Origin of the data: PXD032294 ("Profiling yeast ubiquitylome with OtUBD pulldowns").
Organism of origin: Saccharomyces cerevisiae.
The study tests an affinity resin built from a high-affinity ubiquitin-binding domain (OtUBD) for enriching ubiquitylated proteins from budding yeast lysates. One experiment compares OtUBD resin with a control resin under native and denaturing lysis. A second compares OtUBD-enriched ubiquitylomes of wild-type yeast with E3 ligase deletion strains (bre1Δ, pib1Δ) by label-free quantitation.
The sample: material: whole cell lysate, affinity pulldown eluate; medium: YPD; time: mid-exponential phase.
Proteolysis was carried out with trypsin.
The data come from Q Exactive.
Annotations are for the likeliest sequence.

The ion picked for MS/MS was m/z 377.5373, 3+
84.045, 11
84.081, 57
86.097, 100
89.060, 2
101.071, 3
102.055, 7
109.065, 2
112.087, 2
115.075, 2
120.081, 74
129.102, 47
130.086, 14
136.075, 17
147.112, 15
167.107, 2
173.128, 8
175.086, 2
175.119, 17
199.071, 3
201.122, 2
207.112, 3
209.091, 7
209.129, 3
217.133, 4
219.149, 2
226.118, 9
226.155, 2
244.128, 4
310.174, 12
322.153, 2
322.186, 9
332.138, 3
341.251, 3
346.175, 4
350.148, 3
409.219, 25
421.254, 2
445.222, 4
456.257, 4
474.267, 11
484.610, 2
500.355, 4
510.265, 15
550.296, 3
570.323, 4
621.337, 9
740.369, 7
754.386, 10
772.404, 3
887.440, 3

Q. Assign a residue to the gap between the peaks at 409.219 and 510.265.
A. Taking the difference yields 101.046, in agreement with threonine (T), residue mass 101.048.

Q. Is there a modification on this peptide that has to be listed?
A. None.

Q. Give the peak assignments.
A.
m/z 84.081: imm(K-NH3)
m/z 112.087: imm(R-NH3)
m/z 120.081: imm(F)
m/z 175.119: y1
m/z 209.129: b2-NH3
m/z 226.155: b2
m/z 322.186: y2
m/z 346.175: int. PFT
m/z 409.219: y3
m/z 456.257: b4-H2O
m/z 474.267: b4
m/z 510.265: y4
m/z 621.337: b5
m/z 740.369: y6-H2O
m/z 887.440: y7-H2O

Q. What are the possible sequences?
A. KPFTFTSFR
Confidence: 99%
Also possible: none

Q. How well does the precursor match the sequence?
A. Calculated m/z 377.5380 implies an error of -1.7 ppm.

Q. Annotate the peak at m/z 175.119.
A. It is y1 at m/z 175.119: the last residue (R), charge 1+.

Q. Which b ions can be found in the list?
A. b2, b4 and b5.

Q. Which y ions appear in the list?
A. y1, y2, y3 and y4.